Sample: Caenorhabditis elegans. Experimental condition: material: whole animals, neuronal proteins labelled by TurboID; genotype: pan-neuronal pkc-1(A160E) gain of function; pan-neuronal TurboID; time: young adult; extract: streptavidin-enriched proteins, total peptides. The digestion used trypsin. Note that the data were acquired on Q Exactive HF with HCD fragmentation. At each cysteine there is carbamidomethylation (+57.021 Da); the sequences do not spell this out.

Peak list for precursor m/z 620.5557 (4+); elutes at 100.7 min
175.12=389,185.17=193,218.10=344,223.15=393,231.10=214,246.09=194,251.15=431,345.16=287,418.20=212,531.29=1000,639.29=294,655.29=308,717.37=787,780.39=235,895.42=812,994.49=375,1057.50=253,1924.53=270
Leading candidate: HIEM(ox)QVLCDKHGNALWLNER, 0.90
PTMs: oxidation on M4
Molecular formula: C106H167N33O32S2
Calculated monoisotopic mass: 2478.1896 Da
Matched intensity: 50%
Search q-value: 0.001
From protein: Propionyl-CoA carboxylase alpha chain, mitochondrial (pcca-1, Q19842)
Residues: 255-274
Neutral mass: 2478.194 Da
Peak identities:
y1: 175.12
a2: 223.15
b2: 251.15
y3: 418.20
y4: 531.29
b5: 655.29
y5: 717.37